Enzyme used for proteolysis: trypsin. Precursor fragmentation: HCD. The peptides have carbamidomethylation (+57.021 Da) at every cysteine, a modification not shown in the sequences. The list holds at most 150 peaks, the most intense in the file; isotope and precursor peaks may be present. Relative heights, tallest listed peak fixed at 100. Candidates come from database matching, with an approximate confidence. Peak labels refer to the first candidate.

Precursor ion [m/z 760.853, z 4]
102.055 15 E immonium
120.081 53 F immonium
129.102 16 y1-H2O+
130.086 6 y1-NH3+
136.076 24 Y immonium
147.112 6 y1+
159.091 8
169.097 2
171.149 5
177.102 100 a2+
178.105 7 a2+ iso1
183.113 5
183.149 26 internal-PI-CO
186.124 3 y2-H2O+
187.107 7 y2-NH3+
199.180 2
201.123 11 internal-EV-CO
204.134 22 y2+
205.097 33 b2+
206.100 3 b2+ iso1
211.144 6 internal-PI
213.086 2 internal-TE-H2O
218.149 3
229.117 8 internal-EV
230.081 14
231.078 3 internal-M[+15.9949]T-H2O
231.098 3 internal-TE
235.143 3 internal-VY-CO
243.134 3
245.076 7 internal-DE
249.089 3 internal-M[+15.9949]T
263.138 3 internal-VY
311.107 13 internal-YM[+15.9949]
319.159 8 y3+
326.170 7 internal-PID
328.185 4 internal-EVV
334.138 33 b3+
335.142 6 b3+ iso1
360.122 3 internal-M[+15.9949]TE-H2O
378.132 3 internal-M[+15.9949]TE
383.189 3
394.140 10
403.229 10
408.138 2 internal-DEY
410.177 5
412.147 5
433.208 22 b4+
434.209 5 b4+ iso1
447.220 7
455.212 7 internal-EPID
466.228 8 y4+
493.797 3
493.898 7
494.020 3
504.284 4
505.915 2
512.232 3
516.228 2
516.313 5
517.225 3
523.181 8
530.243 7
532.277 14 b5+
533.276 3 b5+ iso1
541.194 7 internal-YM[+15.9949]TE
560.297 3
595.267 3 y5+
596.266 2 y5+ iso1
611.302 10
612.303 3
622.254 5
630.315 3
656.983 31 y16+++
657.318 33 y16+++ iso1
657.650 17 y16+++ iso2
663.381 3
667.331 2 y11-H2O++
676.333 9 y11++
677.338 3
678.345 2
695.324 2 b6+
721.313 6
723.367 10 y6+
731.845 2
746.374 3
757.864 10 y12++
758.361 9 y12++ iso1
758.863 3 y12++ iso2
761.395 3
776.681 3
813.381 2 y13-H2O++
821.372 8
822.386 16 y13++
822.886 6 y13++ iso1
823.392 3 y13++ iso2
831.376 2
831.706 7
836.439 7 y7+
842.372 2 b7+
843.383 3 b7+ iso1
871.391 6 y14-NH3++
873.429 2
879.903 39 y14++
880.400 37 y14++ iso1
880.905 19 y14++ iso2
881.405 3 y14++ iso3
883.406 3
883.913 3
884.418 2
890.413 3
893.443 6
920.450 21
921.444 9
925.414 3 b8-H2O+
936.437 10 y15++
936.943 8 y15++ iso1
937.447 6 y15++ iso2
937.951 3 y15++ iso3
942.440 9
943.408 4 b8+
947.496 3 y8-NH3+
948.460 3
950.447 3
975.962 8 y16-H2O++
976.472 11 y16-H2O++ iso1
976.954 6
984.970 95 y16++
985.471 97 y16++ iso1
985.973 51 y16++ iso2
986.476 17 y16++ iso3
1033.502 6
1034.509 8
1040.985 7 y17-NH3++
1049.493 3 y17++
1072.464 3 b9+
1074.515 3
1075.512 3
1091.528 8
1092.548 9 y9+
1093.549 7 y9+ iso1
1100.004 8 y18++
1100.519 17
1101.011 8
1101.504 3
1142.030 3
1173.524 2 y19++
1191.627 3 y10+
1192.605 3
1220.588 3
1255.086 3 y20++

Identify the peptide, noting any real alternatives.
GFEVVYM[+15.9949]TEPIDEYCVQQLKEFDGK
How sure: 98%

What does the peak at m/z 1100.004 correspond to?
What appears at m/z 1100.004 is y18++, namely the last 18 residues (TEPIDEYCVQQLKEFDGK), charge 2+.